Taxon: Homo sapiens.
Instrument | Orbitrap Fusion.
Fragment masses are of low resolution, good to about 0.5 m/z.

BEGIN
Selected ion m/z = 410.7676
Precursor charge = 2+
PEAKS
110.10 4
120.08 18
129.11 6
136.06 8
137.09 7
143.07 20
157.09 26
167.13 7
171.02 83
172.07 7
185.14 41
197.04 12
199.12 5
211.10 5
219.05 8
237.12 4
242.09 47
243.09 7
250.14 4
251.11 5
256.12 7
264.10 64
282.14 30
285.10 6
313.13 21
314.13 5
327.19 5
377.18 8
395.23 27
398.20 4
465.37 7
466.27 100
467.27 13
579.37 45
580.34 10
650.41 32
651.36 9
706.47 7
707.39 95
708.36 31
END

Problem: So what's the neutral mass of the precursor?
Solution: It is 819.521 Da, since (m/z − 1.00728) × 2 gives that value.

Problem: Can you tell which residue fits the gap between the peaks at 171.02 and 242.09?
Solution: The separation is 71.07, consistent with alanine (A) at residue mass 71.04.

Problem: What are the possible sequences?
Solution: LGALALPR[Label:13C(6)15N(4)] (firm)

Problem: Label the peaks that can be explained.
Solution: 185.14 = y1 +R[Label:13C(6)15N(4)], 282.14 = y2 +P, 395.23 = y3 +L, 466.27 = y4 +A, 579.37 = y5 +L, 650.41 = y6 +A, 707.39 = y7 +G, 171.02 = b2 +LG, 242.09 = b3 +A, 167.13 = y1-18, 264.10 = y2-18, 377.18 = y3-18, 143.07 = a2, 327.19 = a4, 467.27 = y4 M+1, 580.34 = y5 M+1, 651.36 = y6 M+1, 708.36 = y7 M+1

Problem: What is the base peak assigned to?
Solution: m/z 466.27 is identified as y4, representing the last 4 residues (ALPR), charge 1+.